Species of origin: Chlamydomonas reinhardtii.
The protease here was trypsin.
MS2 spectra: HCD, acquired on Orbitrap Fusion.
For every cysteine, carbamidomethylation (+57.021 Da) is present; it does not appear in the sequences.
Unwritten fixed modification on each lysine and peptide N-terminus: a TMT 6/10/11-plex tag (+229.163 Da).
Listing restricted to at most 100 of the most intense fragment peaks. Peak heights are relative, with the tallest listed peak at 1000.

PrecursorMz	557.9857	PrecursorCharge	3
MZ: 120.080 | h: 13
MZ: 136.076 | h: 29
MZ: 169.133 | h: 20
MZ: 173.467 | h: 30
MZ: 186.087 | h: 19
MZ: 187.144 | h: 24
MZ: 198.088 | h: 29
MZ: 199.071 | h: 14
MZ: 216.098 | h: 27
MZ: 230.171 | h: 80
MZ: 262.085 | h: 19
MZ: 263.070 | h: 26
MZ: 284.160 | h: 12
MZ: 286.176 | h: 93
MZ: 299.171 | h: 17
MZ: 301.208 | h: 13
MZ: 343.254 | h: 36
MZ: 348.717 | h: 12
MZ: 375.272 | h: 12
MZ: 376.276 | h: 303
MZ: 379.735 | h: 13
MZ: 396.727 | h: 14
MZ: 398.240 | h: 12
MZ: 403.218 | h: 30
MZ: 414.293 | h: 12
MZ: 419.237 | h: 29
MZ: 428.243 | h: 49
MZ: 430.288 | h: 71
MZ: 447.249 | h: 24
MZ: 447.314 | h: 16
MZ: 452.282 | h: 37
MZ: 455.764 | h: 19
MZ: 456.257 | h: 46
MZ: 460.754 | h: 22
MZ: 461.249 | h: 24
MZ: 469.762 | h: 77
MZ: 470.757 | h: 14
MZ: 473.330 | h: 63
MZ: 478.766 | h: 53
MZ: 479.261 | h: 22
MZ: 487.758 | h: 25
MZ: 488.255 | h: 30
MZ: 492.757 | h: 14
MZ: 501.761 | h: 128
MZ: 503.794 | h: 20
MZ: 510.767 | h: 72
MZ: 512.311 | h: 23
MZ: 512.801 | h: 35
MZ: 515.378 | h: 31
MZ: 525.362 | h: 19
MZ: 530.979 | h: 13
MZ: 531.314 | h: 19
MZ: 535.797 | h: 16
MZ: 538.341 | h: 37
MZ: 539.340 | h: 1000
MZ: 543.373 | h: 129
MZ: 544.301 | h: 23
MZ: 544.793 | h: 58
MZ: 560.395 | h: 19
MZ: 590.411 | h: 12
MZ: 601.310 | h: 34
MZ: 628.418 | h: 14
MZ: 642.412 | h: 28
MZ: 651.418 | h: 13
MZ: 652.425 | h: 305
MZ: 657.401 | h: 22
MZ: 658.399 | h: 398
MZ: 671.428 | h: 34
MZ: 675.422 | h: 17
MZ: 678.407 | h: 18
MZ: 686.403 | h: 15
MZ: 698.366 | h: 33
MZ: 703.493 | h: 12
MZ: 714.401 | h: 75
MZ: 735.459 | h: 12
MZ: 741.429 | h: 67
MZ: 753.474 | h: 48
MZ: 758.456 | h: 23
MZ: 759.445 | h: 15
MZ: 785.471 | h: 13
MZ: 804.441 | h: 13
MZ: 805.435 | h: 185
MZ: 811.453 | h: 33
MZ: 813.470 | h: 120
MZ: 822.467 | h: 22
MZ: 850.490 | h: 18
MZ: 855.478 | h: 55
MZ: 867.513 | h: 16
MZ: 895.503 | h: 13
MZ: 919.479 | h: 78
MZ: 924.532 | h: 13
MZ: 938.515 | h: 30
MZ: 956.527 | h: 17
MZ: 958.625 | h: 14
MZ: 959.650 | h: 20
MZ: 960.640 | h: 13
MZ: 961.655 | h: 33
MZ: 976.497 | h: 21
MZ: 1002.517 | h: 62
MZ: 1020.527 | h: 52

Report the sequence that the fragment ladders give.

The neutral mass of the precursor (m/z 557.9857, 3+) is 1670.935 Da.

y series read C-terminus first; origin at water plus a proton (19.018):
y1 376.276: +357.258 = K(+229.16)
y2 539.340: +163.064 = Y
y3 652.425: +113.085 = L/I
y4 753.474: +101.049 = T
y5 867.513: +114.039 = N
The whole peptide (MH+) lies 804.43 above the last y ion, matching a stretch of undetermined residues

b ladder (N-terminus first), start = proton (1.007):
b1 343.254: +342.247 = L/I with the terminal +229.16
b2 430.288: +87.034 = S
b3 543.373: +113.085 = L/I
b4 658.399: +115.026 = D
b5 805.435: +147.036 = M(+15.99)
b6 919.479: +114.044 = N
b7 1020.527: +101.048 = T
Remainder from the last b ion to MH+ minus water: 633.40 = a stretch of undetermined residues

Peptide match LSIDM[+15.9949]NTIYK; calc. mass 1670.932 Da. The mass differences alone cannot distinguish L from I.

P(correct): 99%
Identified fragments: 136.076 = immonium Y | 198.088 = int. NT-H2O | 216.098 = int. NT | 230.171 = intact tag | 262.085 = int. M[+15.9949]N | 263.070 = int. DM[+15.9949] | 343.254 = b(1) | 376.276 = y(1) | 430.288 = b(2) | 515.378 = a(3) | 525.362 = b(3)-H2O | 539.340 = y(2) | 543.373 = b(3) | 652.425 = y(3) | 658.399 = b(4) | 735.459 = y(4)-H2O | 753.474 = y(4) | 805.435 = b(5) | 850.490 = y(5)-NH3 | 855.478 = b(6)-CH4SO | 867.513 = y(5) | 919.479 = b(6) | 956.527 = b(7)-CH4SO | 1002.517 = b(7)-H2O | 1020.527 = b(7)